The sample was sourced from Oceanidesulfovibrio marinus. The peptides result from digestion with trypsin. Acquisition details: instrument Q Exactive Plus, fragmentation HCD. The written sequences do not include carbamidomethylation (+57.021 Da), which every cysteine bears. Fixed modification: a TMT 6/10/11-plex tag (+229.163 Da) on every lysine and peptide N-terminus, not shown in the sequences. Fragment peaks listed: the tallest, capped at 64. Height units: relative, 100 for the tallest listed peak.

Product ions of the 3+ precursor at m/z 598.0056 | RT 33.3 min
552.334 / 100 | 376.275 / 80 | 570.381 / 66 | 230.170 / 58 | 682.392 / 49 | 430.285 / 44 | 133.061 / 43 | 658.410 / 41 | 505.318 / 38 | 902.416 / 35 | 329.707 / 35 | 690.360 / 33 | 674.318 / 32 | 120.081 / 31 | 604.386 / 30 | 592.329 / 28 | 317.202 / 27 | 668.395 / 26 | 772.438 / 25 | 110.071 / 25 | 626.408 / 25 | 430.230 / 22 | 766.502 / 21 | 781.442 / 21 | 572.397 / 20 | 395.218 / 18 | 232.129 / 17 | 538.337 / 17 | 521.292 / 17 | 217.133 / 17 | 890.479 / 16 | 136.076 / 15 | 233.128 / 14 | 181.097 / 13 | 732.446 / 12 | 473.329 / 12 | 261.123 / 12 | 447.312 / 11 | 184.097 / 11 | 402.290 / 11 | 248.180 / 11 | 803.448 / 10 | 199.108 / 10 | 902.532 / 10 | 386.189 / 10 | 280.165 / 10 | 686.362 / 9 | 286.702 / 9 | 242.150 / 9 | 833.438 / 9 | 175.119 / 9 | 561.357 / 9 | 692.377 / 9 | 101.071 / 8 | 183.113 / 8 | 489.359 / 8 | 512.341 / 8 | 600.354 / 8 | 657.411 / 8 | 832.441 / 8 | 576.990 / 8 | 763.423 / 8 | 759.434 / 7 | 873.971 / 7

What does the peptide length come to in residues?
The peptide has 13 residues.

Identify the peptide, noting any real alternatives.
SASTNISPFPNAK
Match confidence: 99%

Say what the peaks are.
120.081 → immonium F
230.170 → intact tag
317.202 → b1
329.707 → y4^2+
376.275 → y1
430.285 → y2-NH3
447.312 → y2
561.357 → y3
592.329 → precursor-NH3^3+
658.410 → y4
690.360 → b5
803.448 → b6
890.479 → b7
902.532 → y6